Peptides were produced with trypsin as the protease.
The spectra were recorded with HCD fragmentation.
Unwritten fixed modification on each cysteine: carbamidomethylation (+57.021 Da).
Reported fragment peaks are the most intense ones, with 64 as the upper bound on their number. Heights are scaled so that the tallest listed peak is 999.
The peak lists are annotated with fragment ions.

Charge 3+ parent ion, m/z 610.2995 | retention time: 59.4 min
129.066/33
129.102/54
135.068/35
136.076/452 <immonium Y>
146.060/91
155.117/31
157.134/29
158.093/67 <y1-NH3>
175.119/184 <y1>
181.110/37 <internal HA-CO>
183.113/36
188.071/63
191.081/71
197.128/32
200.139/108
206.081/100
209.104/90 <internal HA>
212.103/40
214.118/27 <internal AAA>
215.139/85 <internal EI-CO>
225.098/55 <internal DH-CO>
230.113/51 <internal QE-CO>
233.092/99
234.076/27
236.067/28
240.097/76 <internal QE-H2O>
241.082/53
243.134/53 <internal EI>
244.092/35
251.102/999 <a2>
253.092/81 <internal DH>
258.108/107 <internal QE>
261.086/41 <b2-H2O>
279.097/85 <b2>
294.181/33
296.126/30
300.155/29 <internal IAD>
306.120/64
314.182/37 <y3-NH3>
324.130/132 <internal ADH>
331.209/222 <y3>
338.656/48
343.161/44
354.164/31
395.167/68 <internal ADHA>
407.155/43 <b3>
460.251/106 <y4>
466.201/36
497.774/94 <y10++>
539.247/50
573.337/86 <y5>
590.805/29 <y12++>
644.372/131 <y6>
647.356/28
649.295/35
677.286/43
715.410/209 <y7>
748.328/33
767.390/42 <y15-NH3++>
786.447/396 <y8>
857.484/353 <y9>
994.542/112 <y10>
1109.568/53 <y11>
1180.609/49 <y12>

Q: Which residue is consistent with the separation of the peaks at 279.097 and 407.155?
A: The residue mass of glutamine (Q) is 128.059, which matches the gap of 128.058.

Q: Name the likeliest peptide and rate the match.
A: DYQEIADHAAAALEGVR
Assignment confidence: 99%

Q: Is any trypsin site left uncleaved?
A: Count: 0.

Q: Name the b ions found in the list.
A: b2 and b3.

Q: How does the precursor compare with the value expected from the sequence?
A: The calculated value is m/z 610.2990, and the resulting error is +0.8 ppm.